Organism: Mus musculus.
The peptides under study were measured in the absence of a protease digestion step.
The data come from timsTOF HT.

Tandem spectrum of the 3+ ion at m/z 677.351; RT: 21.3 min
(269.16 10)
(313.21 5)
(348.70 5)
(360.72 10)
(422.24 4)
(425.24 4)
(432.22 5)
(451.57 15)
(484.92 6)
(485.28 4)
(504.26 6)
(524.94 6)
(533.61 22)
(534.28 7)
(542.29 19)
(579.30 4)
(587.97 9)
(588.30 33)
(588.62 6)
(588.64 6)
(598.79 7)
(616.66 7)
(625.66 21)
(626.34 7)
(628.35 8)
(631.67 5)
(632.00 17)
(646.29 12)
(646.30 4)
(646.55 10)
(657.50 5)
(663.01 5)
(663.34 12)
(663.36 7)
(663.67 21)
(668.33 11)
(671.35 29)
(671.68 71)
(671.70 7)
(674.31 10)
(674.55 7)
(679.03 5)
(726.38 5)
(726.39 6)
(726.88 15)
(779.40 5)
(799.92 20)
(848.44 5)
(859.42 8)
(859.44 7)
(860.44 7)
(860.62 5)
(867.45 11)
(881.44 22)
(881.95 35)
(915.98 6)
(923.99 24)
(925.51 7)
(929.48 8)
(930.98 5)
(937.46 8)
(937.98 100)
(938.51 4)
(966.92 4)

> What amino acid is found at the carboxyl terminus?
H, histidine.

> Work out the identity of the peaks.
y2 +LH = 269.16 | y3 +Y = 432.22 | y4 +F = 579.30 | y15²⁺ = 859.42 | y16²⁺ +R = 937.46 | b2 +RR = 313.21 | b6²⁺ = 360.72 | b7²⁺ +E = 425.24 | b9²⁺ +AY = 542.29 | b13²⁺ = 726.38 | b14²⁺ +F = 799.92 | b15²⁺ +Y = 881.44 | b16²⁺ +L = 937.98 | b12-NH3²⁺ = 668.33 | b16-NH3²⁺ = 929.48 | parent-H2O³⁺ = 671.35 | parent-NH3³⁺ = 671.68 | b15²⁺ M+1 = 881.95

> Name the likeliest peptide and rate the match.
1. RRPPGREAYPGDVFYLH	high

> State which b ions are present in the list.
b2, b6, b7, b9, b13, b14, b15 and b16.

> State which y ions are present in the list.
y2, y3, y4, y15 and y16.

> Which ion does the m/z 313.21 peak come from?
The peak at m/z 313.21 is assigned to b2, which represents the first 2 residues (RR), charge 1+.

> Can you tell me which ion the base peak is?
The ion observed at m/z 937.98 is b16²⁺. It represents the first 16 residues (RRPPGREAYPGDVFYL), charge 2+.